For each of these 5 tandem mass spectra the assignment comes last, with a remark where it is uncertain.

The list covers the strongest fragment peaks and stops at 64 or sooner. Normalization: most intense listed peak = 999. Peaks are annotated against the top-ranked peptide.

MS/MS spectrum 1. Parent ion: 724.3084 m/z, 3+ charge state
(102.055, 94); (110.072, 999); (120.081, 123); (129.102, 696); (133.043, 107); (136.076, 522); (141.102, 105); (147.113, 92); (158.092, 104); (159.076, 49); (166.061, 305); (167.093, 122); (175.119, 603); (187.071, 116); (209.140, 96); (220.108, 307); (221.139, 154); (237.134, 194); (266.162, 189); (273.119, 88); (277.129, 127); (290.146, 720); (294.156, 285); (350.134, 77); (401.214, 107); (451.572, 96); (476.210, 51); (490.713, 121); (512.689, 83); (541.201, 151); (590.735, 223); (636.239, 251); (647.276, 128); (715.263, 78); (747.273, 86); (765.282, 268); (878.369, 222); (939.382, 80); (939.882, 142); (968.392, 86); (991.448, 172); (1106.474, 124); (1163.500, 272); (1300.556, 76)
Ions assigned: 110.072 imm(H) | 290.146 y2 | 129.102 a1 | 175.119 y1 | 294.156 b2 | 1163.500 y10 | 765.282 y6 | 636.239 y5 | 590.735 b9²⁺ | 878.369 y7 | 266.162 a2 | 991.448 y8 | 939.882 y15²⁺ iso1 | 647.276 b10²⁺ | 1106.474 y9 | 187.071 int. AD | 133.043 imm(C(cam)) | 158.092 y1-NH3 | 102.055 imm(E) | 273.119 y2-NH3 | 747.273 y6-H2O | 939.382 y15²⁺ | 1300.556 y11 | 476.210 y4 | 159.076 int. AD-CO
Match: [Carbamidomethyl]-VHKEC[Carbamidomethyl]C[Carbamidomethyl]HGDLLEC[Carbamidomethyl]ADDR
Estimated probability: 0.45
Other possibilities: VH[Carbamidomethyl]KEC[Carbamidomethyl]C[Carbamidomethyl]HGDLLEC[Carbamidomethyl]ADDR 0.30
The fragments leave the site open.

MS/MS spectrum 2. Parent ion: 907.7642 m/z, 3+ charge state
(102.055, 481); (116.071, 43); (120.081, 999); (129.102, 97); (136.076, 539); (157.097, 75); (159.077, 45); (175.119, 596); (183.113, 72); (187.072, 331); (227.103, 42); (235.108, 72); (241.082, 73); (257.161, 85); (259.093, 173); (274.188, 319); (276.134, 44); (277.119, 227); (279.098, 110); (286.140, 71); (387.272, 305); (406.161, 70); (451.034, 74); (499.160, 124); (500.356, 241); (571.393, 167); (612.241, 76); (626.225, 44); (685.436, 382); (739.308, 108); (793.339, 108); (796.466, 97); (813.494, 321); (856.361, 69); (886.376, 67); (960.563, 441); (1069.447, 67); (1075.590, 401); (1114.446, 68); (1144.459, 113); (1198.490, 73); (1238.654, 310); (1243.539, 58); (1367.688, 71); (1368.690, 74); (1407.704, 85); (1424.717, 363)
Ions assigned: 120.081 imm(F) | 175.119 y1 | 136.076 imm(Y) | 102.055 imm(E) | 960.563 y8 | 1075.590 y9 | 685.436 y6 | 1424.717 y12 | 187.072 int. GE | 813.494 y7 | 274.188 y2 | 1238.654 y10 | 387.272 y3 | 500.356 y4 | 277.119 int. FE | 259.093 int. EE | 571.393 y5 | 279.098 int. YD | 793.339 b5 | 796.466 y7-NH3 | 129.102 int. VG-CO | 257.161 y2-NH3 | 157.097 int. VG | 1368.690 y11 iso1 | 1198.490 b8 | 241.082 int. EE-H2O | 286.140 int. EVG | 1367.688 y11 | 406.161 int. FEE | 1069.447 b7 | 159.077 int. GE-CO | 276.134 int. FQ
Match: K[Hex]NC[Carbamidomethyl]DLFEEVGEYDFQNALIVR
Estimated probability: 0.75

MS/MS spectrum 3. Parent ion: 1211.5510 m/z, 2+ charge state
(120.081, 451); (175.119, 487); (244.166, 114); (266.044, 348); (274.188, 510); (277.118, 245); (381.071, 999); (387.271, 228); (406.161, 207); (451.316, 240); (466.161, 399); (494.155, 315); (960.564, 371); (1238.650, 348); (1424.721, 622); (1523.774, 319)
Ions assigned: 381.071 b3 | 1424.721 y12 | 274.188 y2 | 175.119 y1 | 120.081 imm(F) | 466.161 a4 | 960.564 y8 | 266.044 b2 | 1238.650 y10 | 1523.774 y13 | 494.155 b4 | 277.118 int. FE | 387.271 y3 | 406.161 int. FEE
Match: NC[Trioxidation]DLFEEVGEYDFQNALIVR
Estimated probability: 0.90
Elemental formula: C105H156N26O38S
Theoretical neutral mass: 2421.0795 Da
Precursor error: +3.3 ppm
Protein match: Albumin (ALB, P35747)

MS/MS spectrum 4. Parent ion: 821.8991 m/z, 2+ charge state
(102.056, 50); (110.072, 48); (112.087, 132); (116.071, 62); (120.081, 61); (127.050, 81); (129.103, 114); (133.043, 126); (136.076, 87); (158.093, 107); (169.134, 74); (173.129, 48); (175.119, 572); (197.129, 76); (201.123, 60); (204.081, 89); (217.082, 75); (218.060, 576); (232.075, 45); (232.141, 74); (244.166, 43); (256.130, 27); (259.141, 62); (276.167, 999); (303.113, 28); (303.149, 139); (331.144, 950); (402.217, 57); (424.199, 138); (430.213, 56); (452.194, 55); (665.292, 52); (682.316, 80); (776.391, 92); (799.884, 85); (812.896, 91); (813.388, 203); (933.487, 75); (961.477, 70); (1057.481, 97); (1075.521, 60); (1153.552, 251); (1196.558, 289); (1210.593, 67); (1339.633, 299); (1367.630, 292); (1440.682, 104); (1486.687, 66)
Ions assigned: 276.167 y2 | 331.144 b3 | 218.060 b2 | 175.119 y1 | 1339.633 a12 | 1367.630 b12 | 1196.558 y10-NH3 | 813.388 p-NH3²⁺ | 303.149 a3 | 112.087 imm(R-NH3) | 133.043 a1 | 158.093 y1-NH3 | 812.896 p-H2O²⁺ | 136.076 imm(Y) | 682.316 y5 | 197.129 int. VP | 933.487 a9 | 169.134 int. VP-CO | 961.477 b9 | 259.141 y2-NH3 | 1075.521 b10 | 402.217 a4 | 430.213 b4 | 665.292 y5-NH3 | 102.056 imm(E)
Match: C[Carbamidomethyl]GLVPVLAENYETR plus a sodium ion in place of a proton (+21.982 Da), site not determined
Estimated probability: 0.90
Protein match: Serotransferrin (TF, P27425)

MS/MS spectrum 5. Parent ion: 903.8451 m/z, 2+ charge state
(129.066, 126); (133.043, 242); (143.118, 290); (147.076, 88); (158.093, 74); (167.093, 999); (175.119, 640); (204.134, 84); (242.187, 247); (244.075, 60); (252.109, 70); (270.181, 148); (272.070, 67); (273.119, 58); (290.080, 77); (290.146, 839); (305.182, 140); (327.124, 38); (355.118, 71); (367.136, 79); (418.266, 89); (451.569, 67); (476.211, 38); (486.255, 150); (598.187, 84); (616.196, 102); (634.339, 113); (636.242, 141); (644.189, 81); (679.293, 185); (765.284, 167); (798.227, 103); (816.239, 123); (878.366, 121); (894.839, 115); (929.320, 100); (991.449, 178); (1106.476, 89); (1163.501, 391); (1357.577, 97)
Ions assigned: 290.146 y2 | 175.119 y1 | 1163.501 y10 | 133.043 imm(C(cam)) | 679.293 y11²⁺ | 991.449 y8 | 765.284 y6 | 636.242 y5 | 816.239 b6 | 878.366 y7 | 894.839 p-H2O²⁺ | 798.227 b6-H2O | 616.196 a4 | 929.320 b7 | 1357.577 y11 | 1106.476 y9 | 644.189 b4 | 367.136 int. H[Carbamidomethyl]GD | 290.080 b2 | 158.093 y1-NH3 | 355.118 int. C[Carbamidomethyl]H[Carbamidomethyl] | 252.109 int. H[Carbamidomethyl]G | 272.070 b2-H2O | 273.119 y2-NH3 | 476.211 y4 | 327.124 int. C[Carbamidomethyl]H[Carbamidomethyl]-CO
Match: EC[Carbamidomethyl]C[Carbamidomethyl]H[Carbamidomethyl]GDLLEC[Carbamidomethyl]ADDR
Estimated probability: 0.75

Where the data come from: This sample is of Equus caballus origin. Digestion was done with trypsin. Recorded on Q Exactive.